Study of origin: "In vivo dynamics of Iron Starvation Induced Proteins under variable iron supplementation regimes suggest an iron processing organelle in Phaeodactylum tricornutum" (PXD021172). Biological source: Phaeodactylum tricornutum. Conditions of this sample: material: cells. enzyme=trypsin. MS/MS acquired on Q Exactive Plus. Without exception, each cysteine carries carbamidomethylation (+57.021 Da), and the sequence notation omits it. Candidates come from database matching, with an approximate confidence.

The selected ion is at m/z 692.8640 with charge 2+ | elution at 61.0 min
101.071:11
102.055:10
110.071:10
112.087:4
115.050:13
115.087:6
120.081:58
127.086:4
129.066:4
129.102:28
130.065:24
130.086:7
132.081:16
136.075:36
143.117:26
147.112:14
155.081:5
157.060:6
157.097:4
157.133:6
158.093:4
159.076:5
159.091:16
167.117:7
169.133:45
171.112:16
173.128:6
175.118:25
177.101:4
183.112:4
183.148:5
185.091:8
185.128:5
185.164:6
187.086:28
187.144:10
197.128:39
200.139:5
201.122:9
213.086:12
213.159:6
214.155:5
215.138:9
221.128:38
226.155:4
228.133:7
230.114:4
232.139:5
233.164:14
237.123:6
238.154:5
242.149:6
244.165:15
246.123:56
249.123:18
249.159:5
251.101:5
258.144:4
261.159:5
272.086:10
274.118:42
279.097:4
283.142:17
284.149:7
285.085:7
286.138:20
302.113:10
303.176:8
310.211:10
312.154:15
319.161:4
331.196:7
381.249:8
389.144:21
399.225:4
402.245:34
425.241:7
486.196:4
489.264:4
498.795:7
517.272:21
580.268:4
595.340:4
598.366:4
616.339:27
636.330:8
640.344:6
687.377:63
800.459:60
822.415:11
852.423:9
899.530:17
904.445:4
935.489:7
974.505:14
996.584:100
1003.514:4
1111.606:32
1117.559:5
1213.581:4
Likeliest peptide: SWDPVLAVDVAGR
Confidence: almost certain
Other contenders: none
Theoretical neutral mass: 1383.7147 Da
Explained intensity: 44%
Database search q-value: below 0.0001
Protein match: S5 DRBM domain-containing protein (PHATRDRAFT_42848, B7FPS3)
Residues: 262-274
Taxon: Phaeodactylum tricornutum
Observed mass: 1383.713 Da
Ions assigned: 175.118 = y1, 232.139 = y2, 303.176 = y3, 402.245 = y4, 517.272 = y5, 616.339 = y6, 687.377 = y7, 800.459 = y8, 899.530 = y9, 996.584 = y10, 498.795 = y10^2, 1111.606 = y11, 274.118 = b2, 389.144 = b3, 486.196 = b4, 158.093 = y1-NH3, 640.344 = y12-H2O^2, 246.123 = a2, 228.133 = int(VAG), 286.138 = int(AVD), 310.211 = int(PVL), 312.154 = int(DPV), 381.249 = int(PVLA), 399.225 = int(LAVD), 425.241 = int(DPVL), 595.340 = int(PVLAVD), 112.087 = imm R-NH3, 159.091 = imm W